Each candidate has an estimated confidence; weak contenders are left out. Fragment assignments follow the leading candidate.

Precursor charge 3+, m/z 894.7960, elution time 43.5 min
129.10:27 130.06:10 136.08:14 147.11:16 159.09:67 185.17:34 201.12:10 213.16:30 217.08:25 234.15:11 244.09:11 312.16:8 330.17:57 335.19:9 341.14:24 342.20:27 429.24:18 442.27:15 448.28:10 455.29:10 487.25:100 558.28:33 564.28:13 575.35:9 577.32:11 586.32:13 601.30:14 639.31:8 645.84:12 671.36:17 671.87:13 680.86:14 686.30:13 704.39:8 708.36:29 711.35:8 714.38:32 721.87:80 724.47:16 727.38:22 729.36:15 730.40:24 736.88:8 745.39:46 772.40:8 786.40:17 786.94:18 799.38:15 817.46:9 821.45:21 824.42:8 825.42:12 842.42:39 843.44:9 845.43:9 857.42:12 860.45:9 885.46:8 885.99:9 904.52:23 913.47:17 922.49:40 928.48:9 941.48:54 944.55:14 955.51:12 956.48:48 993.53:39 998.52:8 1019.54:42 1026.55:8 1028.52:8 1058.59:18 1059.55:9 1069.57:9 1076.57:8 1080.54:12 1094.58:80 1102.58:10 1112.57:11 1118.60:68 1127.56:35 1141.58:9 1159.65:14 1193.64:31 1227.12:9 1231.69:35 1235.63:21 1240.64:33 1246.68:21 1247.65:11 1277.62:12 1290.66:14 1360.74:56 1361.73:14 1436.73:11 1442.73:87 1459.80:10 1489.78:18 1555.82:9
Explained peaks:
- 147.11: y1 +K
- 487.25: y4 +PQD
- 586.32: y5 +V
- 714.38: y7 +GA
- 955.51: y9 +IQ
- 1102.58: y10 +F
- 1442.73: y14
- 721.87: y14²⁺
- 1555.82: y15 +I
- 442.27: b4
- 842.42: b8
- 941.48: b9 +V
- 1127.56: b10 +W
- 564.28: b10²⁺
- 1240.64: b11 +I
- 129.10: y1-H2O
- 824.42: y8-H2O
- 825.42: y8-NH3
- 244.09: internal GGE
- 312.16: internal VPD
- 341.14: internal PQD
- 601.30: internal PGGEFI
- 686.30: internal PDGMVW
- 159.09: immonium W
Best hit: DVKVPDGMVWIPGGEFIQGAVPQDK (prob. 99%)
Mods: none; Intensity explained: 33%; Backbone bonds with an ion: 11 of 24; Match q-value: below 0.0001; From protein: Sulphatase-modifying factor protein (Celly_2495, F0RI31); Organism: Cellulophaga lytica; Observed mass: 2681.366 Da; Stretches of unproven order: D1-V4, P5-M8, P12-E15, I17-Q18, G19-A20, P22-D24
Probably co-isolated: SELVEIVDSLENKVSK, charge 2, m/z 894.98; its peaks: b2 217.08, y2 234.15, b3 330.17, b4 429.24, b5 558.28, y5 575.35, b8 885.46, y8 904.52, y9 1019.54, y10 1118.60, y11 1231.69, y13 1459.80

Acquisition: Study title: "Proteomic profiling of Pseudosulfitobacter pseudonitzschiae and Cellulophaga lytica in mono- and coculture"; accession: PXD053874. Organisms in this study: Cellulophaga lytica and Pseudosulfitobacter pseudonitzschiae. Digestion was done with trypsin. Setup: Orbitrap Exploris 480, HCD.